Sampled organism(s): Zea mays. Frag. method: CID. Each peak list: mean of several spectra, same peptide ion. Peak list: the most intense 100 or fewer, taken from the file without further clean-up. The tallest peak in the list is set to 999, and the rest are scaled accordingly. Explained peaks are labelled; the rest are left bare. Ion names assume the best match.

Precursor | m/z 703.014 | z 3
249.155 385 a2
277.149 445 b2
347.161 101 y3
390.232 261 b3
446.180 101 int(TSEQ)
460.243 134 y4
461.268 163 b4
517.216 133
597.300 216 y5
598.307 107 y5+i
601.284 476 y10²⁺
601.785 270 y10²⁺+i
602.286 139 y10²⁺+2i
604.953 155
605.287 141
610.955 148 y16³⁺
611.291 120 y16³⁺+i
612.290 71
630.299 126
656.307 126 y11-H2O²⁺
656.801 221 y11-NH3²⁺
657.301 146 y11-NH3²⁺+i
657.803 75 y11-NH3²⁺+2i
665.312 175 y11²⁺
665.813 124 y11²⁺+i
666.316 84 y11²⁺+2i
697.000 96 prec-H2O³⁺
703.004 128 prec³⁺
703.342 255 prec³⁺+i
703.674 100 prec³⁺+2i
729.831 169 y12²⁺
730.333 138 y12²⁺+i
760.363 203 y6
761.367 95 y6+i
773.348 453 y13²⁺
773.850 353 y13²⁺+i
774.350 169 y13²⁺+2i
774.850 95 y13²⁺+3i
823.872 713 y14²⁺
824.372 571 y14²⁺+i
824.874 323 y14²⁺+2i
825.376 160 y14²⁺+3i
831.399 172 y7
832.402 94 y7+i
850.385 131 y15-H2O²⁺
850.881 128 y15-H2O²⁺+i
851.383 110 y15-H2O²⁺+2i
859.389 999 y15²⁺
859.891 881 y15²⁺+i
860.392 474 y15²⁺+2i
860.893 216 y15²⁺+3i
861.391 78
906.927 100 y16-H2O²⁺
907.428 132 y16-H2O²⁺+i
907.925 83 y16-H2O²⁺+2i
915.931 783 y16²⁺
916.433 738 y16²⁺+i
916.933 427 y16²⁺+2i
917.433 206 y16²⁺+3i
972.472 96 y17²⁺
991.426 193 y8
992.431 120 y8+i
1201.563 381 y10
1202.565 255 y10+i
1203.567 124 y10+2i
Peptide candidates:
1. YLIATSEQPLC(cam)AYHLGDR (99%)
Mods: carbamidomethylation on C11; Molecular formula: C93H143N25O29S; Calculated mass: 2106.0204 Da; Share of listed intensity explained: 95%